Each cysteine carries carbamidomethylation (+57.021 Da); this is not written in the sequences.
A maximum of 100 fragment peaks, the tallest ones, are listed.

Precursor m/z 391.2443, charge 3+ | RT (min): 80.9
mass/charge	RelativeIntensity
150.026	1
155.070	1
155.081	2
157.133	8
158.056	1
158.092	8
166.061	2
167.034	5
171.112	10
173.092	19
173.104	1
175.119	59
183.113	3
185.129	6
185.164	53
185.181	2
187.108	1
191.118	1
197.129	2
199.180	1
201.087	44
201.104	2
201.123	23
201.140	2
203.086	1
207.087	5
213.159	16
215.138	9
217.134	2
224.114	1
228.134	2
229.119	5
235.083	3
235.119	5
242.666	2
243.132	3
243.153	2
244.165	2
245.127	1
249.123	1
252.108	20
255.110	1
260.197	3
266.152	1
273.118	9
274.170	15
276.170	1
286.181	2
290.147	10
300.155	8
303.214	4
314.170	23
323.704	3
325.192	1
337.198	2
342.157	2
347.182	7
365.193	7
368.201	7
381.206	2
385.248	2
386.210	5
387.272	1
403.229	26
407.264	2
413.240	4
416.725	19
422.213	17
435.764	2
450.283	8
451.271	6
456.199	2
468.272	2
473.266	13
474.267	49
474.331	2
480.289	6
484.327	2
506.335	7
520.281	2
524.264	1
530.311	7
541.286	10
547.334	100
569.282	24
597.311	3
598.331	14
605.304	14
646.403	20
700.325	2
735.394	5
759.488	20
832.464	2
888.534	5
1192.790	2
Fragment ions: y4 547.33, y1 175.12, a2 185.16, int(AEI) 314.17, y6 759.49, y5 646.40, b2 213.16, y4(2+) 274.17, int(VAE) 300.16, y3 450.28, y1-17 158.09, y4-17 530.31, y8(2+) 480.29, y7 888.53, y2 303.21, b4 413.24, y5(2+) 323.70, y3-17(2+) 217.13, y7-18(2+) 435.76
Peptide matches:
  LVAEIVPFKR, 0.99
Modifications: none; Molecular formula: C56H94N14O13; Calculated mass: 1170.7125 Da; Error: -1.2 ppm; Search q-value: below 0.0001; Protein match: RNA pyrophosphohydrolase (rppH, Q5LMH8); Protein positions: 137-146; Taxon: Ruegeria pomeroyi; Precursor neutral mass: 1170.711 Da; Residues whose order the peaks leave open: L1-V2
Probably co-isolated: HNIGFMALDR (3+, m/z 391.87): b2 252.11, y2 290.15, b3 365.19, y3 403.23, b4 422.21, y4 474.27, b5 569.28, y5 605.30, b6 700.33

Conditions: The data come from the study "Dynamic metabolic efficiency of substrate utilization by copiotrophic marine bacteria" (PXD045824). The study's record names Alteromonas macleodii and Ruegeria pomeroyi DSS-3. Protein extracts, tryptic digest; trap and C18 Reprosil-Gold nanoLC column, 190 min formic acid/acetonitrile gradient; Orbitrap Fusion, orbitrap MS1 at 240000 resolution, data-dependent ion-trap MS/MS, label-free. Conditions of this sample: strain: DSS-3; material: cells; medium: acetate. The peptides result from digestion with trypsin. Instrument = Orbitrap Fusion.